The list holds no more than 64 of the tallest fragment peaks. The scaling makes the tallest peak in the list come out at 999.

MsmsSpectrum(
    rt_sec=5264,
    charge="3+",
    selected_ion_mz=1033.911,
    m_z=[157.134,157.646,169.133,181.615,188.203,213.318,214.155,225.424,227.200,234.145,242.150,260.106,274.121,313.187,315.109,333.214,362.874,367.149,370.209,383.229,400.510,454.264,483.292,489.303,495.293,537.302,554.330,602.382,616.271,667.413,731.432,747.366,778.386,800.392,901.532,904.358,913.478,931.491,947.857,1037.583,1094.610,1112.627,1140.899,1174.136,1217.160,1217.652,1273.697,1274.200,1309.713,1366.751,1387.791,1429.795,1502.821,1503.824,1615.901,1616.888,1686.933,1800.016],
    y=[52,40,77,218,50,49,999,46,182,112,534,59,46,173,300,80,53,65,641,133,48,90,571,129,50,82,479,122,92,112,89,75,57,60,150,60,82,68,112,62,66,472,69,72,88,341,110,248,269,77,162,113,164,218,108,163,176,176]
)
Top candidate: [Carbamidomethyl]-AIQLAISC[Carbamidomethyl]LSSVLAIDFKPNGIEIGVVSK
How sure: 75%
Measured neutral mass: 3098.711 Da
Assigned peaks:
m/z 234.145: y2
m/z 333.214: y3
m/z 489.303: y5
m/z 602.382: y6
m/z 731.432: y7
m/z 901.532: y9
m/z 1112.627: y11
m/z 1387.791: y13
m/z 1502.821: y14
m/z 1615.901: y15
m/z 1686.933: y16
m/z 1800.016: y17
m/z 1217.160: y23^2+
m/z 1273.697: y24^2+
m/z 1429.795: y27^2+
m/z 242.150: b2
m/z 370.209: b3
m/z 483.292: b4
m/z 554.330: b5
m/z 667.413: b6
m/z 1094.610: y11-H2O
m/z 537.302: b5-NH3
m/z 214.155: a2
m/z 274.121: int. C[Carbamidomethyl]L
m/z 313.187: int. QLA
m/z 1274.200: y24^2+ 13C
m/z 1503.824: y14 13C

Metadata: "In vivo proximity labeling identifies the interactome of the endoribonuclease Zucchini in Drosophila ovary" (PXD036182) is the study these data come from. The sample analysed here came from Drosophila melanogaster. Conditions of this sample: material: ovary; extract: streptavidin-enriched biotinylated peptides. The protease used was trypsin. The spectra come from Orbitrap Eclipse, and fragmentation was by HCD.